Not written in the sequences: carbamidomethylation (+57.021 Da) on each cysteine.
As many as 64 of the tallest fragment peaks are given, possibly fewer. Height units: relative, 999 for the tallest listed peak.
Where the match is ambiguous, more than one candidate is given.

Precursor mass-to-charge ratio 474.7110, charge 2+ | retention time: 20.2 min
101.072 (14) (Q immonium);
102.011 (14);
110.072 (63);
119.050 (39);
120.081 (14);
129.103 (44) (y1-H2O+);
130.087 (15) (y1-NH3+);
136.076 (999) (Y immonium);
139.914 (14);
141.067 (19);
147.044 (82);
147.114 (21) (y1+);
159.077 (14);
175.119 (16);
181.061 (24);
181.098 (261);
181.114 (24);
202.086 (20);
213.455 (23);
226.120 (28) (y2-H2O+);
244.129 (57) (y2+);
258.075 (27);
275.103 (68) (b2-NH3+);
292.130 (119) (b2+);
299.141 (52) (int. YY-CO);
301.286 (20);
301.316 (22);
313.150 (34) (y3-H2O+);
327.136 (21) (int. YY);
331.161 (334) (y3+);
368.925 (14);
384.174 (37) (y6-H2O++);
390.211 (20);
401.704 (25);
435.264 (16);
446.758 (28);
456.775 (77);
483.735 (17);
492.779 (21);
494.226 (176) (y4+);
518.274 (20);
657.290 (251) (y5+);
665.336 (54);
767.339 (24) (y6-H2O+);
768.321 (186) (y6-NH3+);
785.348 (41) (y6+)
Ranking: {"YQYYSN[Ammonia-loss]K": "75%"}
Observed mass: 947.407 Da

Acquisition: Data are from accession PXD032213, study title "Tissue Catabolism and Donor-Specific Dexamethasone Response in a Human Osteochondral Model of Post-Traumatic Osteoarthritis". The sample analysed here came from Homo sapiens. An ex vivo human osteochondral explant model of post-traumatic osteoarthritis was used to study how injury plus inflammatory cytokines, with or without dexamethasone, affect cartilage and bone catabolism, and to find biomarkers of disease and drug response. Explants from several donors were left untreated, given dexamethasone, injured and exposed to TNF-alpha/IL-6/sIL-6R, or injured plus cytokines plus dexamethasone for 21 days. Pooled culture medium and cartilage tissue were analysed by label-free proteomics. Experimental condition: material: articular cartilage; clinical group: normal (Collins grade 0-1); treatment: no treatment; time: 21 days culture; medium: low-glucose phenol red-free DMEM. The digesting enzyme was trypsin. How were the spectra acquired? On Q Exactive HF-X, using HCD.